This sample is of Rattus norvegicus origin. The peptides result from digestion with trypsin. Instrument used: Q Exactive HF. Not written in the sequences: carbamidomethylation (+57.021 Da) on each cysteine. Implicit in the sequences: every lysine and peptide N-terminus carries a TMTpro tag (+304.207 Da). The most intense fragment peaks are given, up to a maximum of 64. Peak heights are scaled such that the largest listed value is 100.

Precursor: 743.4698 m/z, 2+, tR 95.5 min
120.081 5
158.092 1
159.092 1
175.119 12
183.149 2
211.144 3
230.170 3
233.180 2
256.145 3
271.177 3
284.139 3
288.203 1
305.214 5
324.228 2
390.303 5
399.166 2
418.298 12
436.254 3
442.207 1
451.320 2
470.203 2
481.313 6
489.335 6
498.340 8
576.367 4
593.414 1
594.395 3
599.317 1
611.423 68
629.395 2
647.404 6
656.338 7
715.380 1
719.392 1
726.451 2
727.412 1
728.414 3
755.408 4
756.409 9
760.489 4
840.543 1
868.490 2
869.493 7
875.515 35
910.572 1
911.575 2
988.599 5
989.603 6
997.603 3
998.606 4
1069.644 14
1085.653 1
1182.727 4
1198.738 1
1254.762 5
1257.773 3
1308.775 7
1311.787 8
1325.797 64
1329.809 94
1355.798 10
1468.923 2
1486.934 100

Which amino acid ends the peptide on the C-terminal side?
R, arginine.

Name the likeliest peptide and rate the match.
1. LASALDLPLLR - confident

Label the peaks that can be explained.
611.423 = y5, 875.515 = b6, 175.119 = y1, 418.298 = b1, 498.340 = y4, 647.404 = b4, 989.603 = b7 iso1, 481.313 = y4-NH3, 489.335 = b2, 988.599 = b7, 305.214 = tag ion, 390.303 = a1, 760.489 = b5, 576.367 = b3, 271.177 = y2-NH3, 594.395 = y5-NH3, 997.603 = y9, 726.451 = y6, 324.228 = int(LPL), 629.395 = b4-H2O, 1198.738 = b9, 910.572 = y8, 158.092 = y1-NH3, 1085.653 = b8, 288.203 = y2

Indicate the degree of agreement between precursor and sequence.
m/z (calc) = 743.4698; error = 0.0 ppm.

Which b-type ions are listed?
b1, b2, b3, b4, b5, b6, b7, b8 and b9.

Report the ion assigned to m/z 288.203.
m/z: 288.203 | Ion: y2 | Description: the last 2 residues (LR), charge 1+